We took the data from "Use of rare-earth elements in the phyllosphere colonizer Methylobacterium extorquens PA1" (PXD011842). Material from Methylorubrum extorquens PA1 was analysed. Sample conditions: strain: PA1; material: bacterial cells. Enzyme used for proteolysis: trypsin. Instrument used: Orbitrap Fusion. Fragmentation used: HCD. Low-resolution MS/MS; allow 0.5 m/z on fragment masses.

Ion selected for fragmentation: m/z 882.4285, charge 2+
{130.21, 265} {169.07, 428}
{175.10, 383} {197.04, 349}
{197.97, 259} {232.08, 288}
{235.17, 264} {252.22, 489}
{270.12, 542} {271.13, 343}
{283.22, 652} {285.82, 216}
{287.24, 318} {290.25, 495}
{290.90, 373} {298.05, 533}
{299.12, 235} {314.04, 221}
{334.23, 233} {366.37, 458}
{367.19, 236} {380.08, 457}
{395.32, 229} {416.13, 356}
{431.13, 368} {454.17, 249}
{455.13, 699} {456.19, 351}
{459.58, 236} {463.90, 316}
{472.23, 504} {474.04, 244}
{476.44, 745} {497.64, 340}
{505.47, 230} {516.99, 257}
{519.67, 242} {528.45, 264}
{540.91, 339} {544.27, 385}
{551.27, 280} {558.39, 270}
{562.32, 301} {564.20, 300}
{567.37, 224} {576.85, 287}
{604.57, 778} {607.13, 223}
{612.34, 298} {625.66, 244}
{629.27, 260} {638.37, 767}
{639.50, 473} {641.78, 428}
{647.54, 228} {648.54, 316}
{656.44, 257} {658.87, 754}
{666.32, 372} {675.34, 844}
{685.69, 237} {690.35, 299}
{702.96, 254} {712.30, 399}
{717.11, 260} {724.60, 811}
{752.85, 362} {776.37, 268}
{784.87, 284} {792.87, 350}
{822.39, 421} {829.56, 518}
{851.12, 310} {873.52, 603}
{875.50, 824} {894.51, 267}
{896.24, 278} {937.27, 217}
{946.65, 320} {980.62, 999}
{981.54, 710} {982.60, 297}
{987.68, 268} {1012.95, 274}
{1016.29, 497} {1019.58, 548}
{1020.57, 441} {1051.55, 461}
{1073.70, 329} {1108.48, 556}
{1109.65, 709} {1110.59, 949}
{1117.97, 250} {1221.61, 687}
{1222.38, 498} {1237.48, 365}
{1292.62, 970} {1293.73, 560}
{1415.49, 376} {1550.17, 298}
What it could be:
1. GSAGAQALQSAFAQWRD, probability 99%
Modified residues: none | Chemical formula: C76H114N24O25 | Mass error: +2.1 ppm | Matched intensity: 19% | Bonds covered: 7 of 16 | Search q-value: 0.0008 | Taxon: Methylorubrum extorquens | Measured neutral mass: 1762.842 Da
Fragment assignments:
  980.62 y8
  1292.62 y11
  675.34 y5
  981.54 y8 M+1
  1221.61 y10
  873.52 p-H2O++
  1293.73 y11 M+1
  1108.48 y9
  472.23 b6
  290.25 y2
  822.39 y6
  656.44 b8
  454.17 b6-H2O